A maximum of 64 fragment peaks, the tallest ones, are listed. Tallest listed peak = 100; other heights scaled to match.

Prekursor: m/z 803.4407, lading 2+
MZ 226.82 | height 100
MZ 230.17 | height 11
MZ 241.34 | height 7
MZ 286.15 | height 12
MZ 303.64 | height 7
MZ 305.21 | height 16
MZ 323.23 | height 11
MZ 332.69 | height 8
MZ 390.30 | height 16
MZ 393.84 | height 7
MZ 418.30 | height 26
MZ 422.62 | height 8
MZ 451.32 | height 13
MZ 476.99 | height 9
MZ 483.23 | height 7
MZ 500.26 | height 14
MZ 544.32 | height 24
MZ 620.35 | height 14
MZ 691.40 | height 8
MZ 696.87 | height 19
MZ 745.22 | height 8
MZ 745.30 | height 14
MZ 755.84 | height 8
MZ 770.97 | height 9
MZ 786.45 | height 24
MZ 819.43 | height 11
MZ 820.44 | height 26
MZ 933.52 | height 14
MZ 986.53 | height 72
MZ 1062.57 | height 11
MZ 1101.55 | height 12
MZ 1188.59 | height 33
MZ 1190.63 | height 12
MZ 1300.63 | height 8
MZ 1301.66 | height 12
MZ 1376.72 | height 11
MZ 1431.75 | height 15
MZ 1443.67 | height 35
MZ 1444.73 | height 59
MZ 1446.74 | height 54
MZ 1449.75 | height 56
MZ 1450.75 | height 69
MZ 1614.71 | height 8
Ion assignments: {"y2-NH3": 286.15, "cleaved tag": 305.21, "a1": 390.30, "b1": 418.30, "y4": 544.32, "b3": 620.35, "b4": 691.40, "y6": 786.45, "b5": 820.44, "b6": 933.52, "y8": 986.53, "b7": 1062.57, "y9": 1101.55, "y10": 1188.59, "b8": 1190.63, "b10": 1431.75}
Match: (tmtpro)-ISDAEIEQLQR
Reliability: firm
Formula: C62[13C]7H117N17[15N]2O24
Error: -1.6 ppm
Intensity explained: 37%
Cleavages seen: 9 of 10
Protein: Histidine ammonia-lyase (hutH, Q6MJM1)
Measured neutral mass: 1604.867 Da
Residues whose order the peaks leave open: L9-Q10

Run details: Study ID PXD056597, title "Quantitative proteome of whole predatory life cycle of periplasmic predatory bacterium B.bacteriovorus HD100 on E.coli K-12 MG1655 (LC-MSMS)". organism=Bdellovibrio bacteriovorus HD100. Sample details: strain: HD100 and K-12 MG1655; material: cell pellet; genotype: wild type; medium: Ca/HEPES buffer. Digest: trypsin. Measured on Orbitrap Fusion Lumos.